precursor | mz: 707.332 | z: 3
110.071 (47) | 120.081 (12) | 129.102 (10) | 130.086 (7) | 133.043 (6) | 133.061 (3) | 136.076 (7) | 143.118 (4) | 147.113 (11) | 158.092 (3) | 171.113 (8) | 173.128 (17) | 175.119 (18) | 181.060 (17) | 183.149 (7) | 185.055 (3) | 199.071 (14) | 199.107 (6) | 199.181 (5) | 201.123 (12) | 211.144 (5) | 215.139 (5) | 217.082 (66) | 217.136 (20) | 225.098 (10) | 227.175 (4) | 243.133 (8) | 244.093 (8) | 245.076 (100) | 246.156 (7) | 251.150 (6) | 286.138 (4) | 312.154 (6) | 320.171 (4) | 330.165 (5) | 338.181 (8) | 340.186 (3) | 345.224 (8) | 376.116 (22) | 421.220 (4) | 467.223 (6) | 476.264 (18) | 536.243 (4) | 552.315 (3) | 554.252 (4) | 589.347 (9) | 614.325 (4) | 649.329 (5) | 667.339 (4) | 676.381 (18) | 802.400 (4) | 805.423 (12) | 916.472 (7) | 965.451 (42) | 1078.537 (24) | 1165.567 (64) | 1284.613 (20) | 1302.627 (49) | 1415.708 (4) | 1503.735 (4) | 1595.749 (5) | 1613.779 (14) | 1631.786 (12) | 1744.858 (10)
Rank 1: DEMIESLHSIC[+57.0215]ESLMVAR
Estimated confidence: high, 99%
Lower-ranked matches: none
Mods: carbamidomethylation on C11; Elemental formula: C87H146N24O31S3; Explained intensity: 78%; Backbone bonds with an ion: 15 of 17; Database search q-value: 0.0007; Residues the ladder does not order: D1-E2, E5-S6
Identified fragments: {"245.076": "b2", "217.082": "a2", "1165.567": "y10", "1302.627": "y11", "110.071": "H immonium", "965.451": "y8", "1078.537": "y9", "376.116": "b3", "1284.613": "y11-H2O", "476.264": "y4", "175.119": "y1", "676.381": "y6", "173.128": "SL-CO internal", "1613.779": "y14-H2O", "1631.786": "y14", "805.423": "y7", "201.123": "SL internal", "1744.858": "y15", "225.098": "HS internal", "589.347": "y5", "171.113": "VA internal", "345.224": "y3", "243.133": "IE internal", "338.181": "SLH internal", "246.156": "y2", "312.154": "IES-H2O internal", "133.043": "C(cam) immonium", "251.150": "LH internal", "467.223": "ESLH internal", "330.165": "IES internal", "215.139": "IE-CO internal", "1415.708": "y12", "320.171": "SLH-H2O internal", "143.118": "VA-CO internal", "158.092": "y1-NH3"}

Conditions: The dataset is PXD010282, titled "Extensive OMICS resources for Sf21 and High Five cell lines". Species listed for the study: Spodoptera frugiperda and Trichoplusia ni. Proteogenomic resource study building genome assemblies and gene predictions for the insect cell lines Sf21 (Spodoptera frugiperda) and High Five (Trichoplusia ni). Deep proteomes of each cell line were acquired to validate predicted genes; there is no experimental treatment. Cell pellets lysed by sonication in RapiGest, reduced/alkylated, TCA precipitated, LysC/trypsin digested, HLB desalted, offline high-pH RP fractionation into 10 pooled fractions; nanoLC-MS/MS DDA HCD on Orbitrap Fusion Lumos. The sample: strain: Sf21; material: cells; extract: tryptic peptides, high pH reversed-phase prefractionated; method: MaxQuant Andromeda peak list, HCD FTMS. Proteins were proteolysed with trypsin. These are deconvoluted peaks, so an ion of higher charge, the precursor included, can appear at its 1+ m/z.